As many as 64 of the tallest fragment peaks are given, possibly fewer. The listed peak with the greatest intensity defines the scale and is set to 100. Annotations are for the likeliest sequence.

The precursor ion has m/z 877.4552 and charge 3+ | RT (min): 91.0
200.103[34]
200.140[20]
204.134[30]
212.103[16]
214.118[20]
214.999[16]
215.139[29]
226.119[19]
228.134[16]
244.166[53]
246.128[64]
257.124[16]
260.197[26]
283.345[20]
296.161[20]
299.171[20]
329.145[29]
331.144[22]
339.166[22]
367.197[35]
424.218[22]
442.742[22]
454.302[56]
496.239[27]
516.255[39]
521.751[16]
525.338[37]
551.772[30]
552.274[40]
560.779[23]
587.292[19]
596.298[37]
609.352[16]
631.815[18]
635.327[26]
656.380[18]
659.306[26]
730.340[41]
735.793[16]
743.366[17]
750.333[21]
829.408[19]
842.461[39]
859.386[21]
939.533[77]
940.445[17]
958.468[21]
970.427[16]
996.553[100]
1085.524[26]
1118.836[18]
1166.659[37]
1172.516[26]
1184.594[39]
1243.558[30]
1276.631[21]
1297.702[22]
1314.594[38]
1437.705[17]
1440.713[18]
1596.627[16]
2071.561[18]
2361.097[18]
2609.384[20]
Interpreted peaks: 244.166 (y2) | 454.302 (y4) | 525.338 (y5) | 656.380 (y6) | 939.533 (y9) | 996.553 (y10) | 1166.659 (y12) | 1297.702 (y13) | 635.327 (b6) | 560.779 (b11++) | 596.298 (b12++) | 631.815 (b13++) | 516.255 (b10-H2O++) | 551.772 (b11-H2O++) | 587.292 (b12-H2O++) | 214.118 (int. AAA) | 228.134 (int. GIG) | 331.144 (int. AAMG) | 552.274 (b11-H2O++ isotope)
Matches:
#1 AAQHQVNQATAAAAMGIGPSVMAPLPK (prob. 90%)
Modified residues: none | Theoretical neutral mass: 2629.3469 Da | Precursor mass error: -1.2 ppm | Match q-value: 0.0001 | Taxon: Dicentrarchus labrax | Measured neutral mass: 2629.344 Da

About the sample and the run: Organism: Dicentrarchus labrax. Sample details: material: liver; time: 85 days of feeding. Protease: trypsin. Spectra were acquired on Q Exactive.